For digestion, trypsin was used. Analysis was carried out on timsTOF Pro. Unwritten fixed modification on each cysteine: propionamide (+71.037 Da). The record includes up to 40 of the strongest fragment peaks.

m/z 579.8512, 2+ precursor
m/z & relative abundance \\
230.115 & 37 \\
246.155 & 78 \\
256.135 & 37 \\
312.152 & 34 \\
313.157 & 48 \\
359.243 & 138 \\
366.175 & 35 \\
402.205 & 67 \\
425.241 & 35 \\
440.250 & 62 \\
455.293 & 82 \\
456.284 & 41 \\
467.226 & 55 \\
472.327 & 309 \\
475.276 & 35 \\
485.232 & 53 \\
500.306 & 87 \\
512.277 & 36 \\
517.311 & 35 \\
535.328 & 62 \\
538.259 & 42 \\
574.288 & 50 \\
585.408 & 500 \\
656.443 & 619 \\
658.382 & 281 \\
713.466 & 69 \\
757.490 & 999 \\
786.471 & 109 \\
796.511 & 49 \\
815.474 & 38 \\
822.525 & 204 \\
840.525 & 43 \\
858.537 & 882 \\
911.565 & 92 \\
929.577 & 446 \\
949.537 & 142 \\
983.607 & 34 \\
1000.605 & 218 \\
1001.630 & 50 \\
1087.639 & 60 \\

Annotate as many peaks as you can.
246.155 (y2) | 359.243 (y3) | 472.327 (y4) | 585.408 (y5) | 656.443 (y6) | 757.490 (y7) | 858.537 (y8) | 929.577 (y9) | 1000.605 (y10) | 1087.639 (y11) | 230.115 (b3) | 402.205 (b5) | 574.288 (b7) | 455.293 (y4-NH3) | 840.525 (y8-H2O) | 911.565 (y9-H2O) | 456.284 (y9-H2O 2+) | 983.607 (y10-NH3) | 535.328 (y11-H2O 2+) | 485.232 (b6-H2O)

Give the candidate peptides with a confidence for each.
ASAATTAILIAR
ID confidence: 99%